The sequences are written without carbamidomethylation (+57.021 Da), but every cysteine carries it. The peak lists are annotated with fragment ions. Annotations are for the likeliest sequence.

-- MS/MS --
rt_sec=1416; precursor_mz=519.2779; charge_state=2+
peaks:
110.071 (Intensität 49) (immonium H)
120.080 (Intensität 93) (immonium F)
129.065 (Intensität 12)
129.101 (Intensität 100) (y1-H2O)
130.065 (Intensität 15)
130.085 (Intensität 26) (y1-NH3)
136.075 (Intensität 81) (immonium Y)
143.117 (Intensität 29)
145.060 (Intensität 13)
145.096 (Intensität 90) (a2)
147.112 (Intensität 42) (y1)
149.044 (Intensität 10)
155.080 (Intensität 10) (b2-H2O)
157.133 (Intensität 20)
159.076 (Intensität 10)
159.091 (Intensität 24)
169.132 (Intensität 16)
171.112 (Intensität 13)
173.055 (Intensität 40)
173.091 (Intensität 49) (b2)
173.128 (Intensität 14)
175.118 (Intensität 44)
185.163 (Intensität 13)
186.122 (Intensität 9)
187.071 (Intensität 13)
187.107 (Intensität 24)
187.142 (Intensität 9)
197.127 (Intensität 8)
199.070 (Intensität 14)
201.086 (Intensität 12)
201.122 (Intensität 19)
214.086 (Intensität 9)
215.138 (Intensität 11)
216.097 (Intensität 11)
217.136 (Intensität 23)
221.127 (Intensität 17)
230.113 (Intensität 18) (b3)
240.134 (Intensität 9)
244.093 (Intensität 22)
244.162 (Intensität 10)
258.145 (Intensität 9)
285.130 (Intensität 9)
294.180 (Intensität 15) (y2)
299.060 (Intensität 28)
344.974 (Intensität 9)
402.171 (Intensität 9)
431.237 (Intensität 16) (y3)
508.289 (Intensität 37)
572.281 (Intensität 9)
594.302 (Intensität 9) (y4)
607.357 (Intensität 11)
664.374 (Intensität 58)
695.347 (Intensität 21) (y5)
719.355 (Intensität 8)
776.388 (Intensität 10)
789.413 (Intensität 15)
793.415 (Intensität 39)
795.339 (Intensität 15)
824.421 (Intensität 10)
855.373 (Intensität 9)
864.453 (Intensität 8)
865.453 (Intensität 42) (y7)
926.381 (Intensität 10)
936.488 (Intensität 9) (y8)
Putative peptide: TAGLTYHFK - near certain, 99%
Modified residues: none | Molecular formula: C49H72N12O13 | Calculated monoisotopic mass: 1036.5342 Da | Matched intensity: 46% | Neutral mass: 1036.541 Da | Peptide ends: one end was not made by the enzyme | Residues whose order the peaks leave open: none

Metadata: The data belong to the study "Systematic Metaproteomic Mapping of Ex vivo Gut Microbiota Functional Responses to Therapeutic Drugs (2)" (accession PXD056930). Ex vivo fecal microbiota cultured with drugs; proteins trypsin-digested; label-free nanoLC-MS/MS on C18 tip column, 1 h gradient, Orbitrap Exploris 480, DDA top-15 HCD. Recorded for this sample: organism: human gut metagenome; material: feces (ex vivo cultured gut microbiota). Peptides were produced with trypsin as the protease. These are HCD spectra acquired on Orbitrap Exploris 480.